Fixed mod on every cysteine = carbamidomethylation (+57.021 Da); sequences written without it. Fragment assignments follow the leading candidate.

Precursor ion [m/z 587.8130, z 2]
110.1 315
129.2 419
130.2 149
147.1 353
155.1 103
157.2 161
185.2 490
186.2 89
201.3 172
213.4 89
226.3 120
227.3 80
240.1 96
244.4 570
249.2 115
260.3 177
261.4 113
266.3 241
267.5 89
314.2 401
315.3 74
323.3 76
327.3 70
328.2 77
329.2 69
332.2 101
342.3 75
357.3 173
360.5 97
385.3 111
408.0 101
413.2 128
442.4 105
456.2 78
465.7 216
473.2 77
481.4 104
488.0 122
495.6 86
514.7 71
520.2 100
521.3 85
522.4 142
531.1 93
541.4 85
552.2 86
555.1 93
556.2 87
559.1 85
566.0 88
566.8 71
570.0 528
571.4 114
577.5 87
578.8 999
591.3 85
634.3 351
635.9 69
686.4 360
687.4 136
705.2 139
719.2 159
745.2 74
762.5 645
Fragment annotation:
y4: 520.2
y5: 577.5
y6: 634.3
y7: 705.2
y8: 762.5
b2: 185.2
b3: 314.2
b4: 413.2
b6: 541.4
a2 or y1-H2O: 157.2
p-H2O++: 578.8
Likeliest peptide: IAEVGAGGSK(carb)SR
Assignment confidence: very likely
Matched intensity: 32% | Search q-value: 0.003 | Protein's organism: Mus musculus | Precursor neutral mass: 1173.611 Da | Stretches of unproven order: I1-A2, S9-R12

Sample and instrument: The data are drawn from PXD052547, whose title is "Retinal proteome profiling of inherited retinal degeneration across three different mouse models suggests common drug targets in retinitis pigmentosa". Material from Mus musculus was analysed. The study profiles the retinal proteome of three inherited retinal degeneration mouse models (rd10, RhoP23H/WT and Rpe65 knockout) against age- and sex-matched wild-type mice to find shared disease pathways and drug targets in retinitis pigmentosa. Cohorts were raised at two institutions and measured in three facilities with data-dependent or data-independent acquisition. The runs here are P23H heterozygous retinas from one data-dependent acquisition cohort. Experimental condition: material: retina; genotype: RhoP23H/WT heterozygous; health: retinitis pigmentosa model (autosomal dominant). Digestion protease: trypsin. MS2 spectra: HCD, acquired on Orbitrap Fusion Lumos. Fragments were measured at unit resolution, so match them within 0.5 m/z.